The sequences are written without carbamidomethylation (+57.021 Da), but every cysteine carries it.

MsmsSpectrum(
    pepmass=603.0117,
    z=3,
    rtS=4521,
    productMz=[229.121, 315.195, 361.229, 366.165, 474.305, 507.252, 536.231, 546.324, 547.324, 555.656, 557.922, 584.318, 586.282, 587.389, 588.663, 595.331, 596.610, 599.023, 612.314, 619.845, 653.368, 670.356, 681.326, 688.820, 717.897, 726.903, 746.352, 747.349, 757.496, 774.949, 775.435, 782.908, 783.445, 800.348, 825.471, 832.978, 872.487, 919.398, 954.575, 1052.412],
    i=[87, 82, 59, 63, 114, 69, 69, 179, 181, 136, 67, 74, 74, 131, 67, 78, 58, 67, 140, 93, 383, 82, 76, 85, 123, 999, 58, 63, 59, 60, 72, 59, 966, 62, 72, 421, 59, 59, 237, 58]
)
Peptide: AAVLFVDHQS(-18.01)GLLSLVR
Certainty: fairly confident
Mods: dehydration on S10 | Calculated mass: 1806.0152 Da | Precursor mass error: -1.1 ppm | Matched intensity: 63% | Bond coverage: 9 of 16 | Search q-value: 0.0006 | Measured neutral mass: 1806.013 Da | Order not shown by the fragments: V6-D7, Q9-S10, G11-L12, S14-R17
Peak identities:
m/z 474.31: y4+
m/z 546.32: y10++
m/z 555.66: y15+++
m/z 587.39: y5+
m/z 653.37: y12++
m/z 717.90: y13-H2O++
m/z 726.90: y13++
m/z 757.50: y7+
m/z 783.45: y14++
m/z 832.98: y15++
m/z 954.58: y9+

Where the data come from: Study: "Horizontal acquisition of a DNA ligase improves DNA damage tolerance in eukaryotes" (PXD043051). The material is from Adineta vaga. Digestion: trypsin. These spectra were measured on timsTOF Pro.